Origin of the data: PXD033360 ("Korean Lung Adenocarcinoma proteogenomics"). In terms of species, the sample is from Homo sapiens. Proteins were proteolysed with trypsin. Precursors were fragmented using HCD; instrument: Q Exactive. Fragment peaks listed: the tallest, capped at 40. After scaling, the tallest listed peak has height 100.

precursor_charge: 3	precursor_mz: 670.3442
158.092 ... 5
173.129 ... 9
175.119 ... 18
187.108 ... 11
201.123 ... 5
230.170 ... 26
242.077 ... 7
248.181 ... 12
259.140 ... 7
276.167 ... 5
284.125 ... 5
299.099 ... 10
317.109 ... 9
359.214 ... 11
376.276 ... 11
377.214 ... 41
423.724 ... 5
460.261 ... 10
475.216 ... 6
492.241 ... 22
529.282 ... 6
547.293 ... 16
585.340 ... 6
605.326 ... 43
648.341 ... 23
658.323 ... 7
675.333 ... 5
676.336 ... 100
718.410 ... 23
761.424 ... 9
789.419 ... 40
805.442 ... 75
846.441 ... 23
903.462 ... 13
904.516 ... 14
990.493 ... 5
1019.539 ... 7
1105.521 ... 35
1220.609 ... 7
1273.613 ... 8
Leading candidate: [TMT6plex]-ETSELGGSDVSILDTTR [0.99]
Elemental formula: C80[13C]4H142N21[15N]O34 | Intensity explained: 91% | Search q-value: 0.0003 | Source protein: E3 ubiquitin-protein ligase RNF213 (RNF213, Q63HN8) | Protein positions: 3518-3534 | Species: Homo sapiens | Measured neutral mass: 2008.011 Da | Residues whose order the peaks leave open: none
Peak annotations: 158.09: y1-17; 173.13: internal SI-28; 175.12: y1; 187.11: internal VS; 201.12: internal SI; 230.17: whole tag; 259.14: y2-17; 276.17: y2; 317.11: internal GGSD; 359.21: b1; 377.21: y3; 460.26: b2; 475.22: y4-17; 492.24: y4; 529.28: b3-18; 547.29: b3; 605.33: y5; 648.34: a4; 658.32: b4-18; 676.34: b4; 718.41: y6; 761.42: a5; 789.42: b5; 805.44: y7; 846.44: b6; 903.46: b7; 904.52: y8; 990.49: b8; 1019.54: y9; 1105.52: b9; 1220.61: y12; 1273.61: b11-18